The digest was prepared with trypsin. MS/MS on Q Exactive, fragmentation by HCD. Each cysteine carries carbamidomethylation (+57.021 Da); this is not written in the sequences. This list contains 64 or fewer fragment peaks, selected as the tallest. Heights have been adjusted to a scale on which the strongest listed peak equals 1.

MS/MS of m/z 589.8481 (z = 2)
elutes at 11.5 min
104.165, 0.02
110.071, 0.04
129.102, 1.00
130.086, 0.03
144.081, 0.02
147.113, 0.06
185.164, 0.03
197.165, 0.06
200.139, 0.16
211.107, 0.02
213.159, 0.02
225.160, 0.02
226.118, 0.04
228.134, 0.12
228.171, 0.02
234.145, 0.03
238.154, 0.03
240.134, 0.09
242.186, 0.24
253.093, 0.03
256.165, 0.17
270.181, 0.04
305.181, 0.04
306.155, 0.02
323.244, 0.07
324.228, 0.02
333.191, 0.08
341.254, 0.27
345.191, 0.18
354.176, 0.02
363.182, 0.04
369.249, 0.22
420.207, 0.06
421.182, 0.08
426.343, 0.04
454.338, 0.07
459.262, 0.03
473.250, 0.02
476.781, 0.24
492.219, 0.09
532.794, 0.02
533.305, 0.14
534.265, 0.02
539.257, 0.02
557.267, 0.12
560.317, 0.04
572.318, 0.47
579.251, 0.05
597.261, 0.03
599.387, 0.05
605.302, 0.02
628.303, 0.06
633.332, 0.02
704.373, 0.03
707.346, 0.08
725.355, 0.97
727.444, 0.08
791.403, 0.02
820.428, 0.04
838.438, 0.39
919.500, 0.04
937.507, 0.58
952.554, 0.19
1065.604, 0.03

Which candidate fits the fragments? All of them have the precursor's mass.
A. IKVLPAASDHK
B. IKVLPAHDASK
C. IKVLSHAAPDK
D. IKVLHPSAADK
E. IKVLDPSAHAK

Option B. b and y ions matched: 12 for A, 15 for B, 10 for C, 10 for D and 10 for E.

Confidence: near certain, 99%
Fragment annotation: Imm-H 110.071, y1-H2O 129.102, y1-NH3 130.086, y1 147.113, int. VL-CO 185.164, int. VL 213.159, b2-NH3 225.160, int. KV 228.171, y2 234.145, b2 242.186, int. HD 253.093, y3 305.181, int. PAH 306.155, b3-H2O 323.244, b3-NH3 324.228, b3 341.254, y7-H2O++ 354.176, y7++ 363.182, y4 420.207, int. PAHD 421.182, a4 426.343, b4 454.338, int. PAHDA 492.219, y10++ 533.305, y5-H2O 539.257, y5 557.267, int. PAHDAS 579.251, y6 628.303, y7-H2O 707.346, y7 725.355, y8-H2O 820.428, y8 838.438, y9-H2O 919.500, y9 937.507, y10 1065.604